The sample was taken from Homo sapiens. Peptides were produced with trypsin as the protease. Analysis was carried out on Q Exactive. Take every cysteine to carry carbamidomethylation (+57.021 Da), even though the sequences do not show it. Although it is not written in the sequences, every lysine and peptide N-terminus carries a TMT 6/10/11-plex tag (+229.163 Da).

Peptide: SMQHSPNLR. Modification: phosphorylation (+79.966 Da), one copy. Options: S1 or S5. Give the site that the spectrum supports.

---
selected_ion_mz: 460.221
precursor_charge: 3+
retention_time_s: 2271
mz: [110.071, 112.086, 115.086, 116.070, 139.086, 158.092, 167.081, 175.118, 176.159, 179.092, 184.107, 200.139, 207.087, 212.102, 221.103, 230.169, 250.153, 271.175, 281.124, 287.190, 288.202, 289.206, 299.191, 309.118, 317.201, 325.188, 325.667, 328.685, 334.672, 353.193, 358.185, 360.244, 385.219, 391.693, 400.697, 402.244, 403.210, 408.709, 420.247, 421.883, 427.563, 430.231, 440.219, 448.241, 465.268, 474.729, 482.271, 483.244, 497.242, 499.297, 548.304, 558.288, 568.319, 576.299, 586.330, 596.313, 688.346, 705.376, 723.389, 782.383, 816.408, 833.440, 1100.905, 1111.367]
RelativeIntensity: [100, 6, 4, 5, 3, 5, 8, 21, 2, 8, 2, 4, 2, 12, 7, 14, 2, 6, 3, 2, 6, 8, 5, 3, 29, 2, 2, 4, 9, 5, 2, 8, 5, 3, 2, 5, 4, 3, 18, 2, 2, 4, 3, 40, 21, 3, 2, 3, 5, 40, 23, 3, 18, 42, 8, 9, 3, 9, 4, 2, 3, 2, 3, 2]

Position of the modification: S5. Written out: SMQHS[Phospho]PNLR. S5 fits b1 at 317.201, b2 at 448.241 and b3 at 576.299; the alternative, S1, fails to.

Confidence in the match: confident, 99%
Fragment annotation: 175.118 y1; 288.202 y2; 402.244 y3; 499.297 y4; 250.153 y4^2; 317.201 b1; 448.241 b2; 576.299 b3; 158.092 y1-17; 271.175 y2-17; 385.219 y3-17; 482.271 y4-17; 568.319 y5-98; 705.376 y6-98; 353.193 y6-98^2; 833.440 y7-98; 430.231 b2-18; 558.288 b3-18; 782.383 b5-98; 391.693 b5-98^2; 440.219 b6-98^2; 497.242 b7-98^2; 289.206 a1; 420.247 a2; 548.304 a3; 427.563 p-98^3; 184.107 internal-PN-28; 212.102 internal-PN; 325.188 internal-PNL; 110.071 imm(H); 112.086 imm(R-17); 230.169 whole tag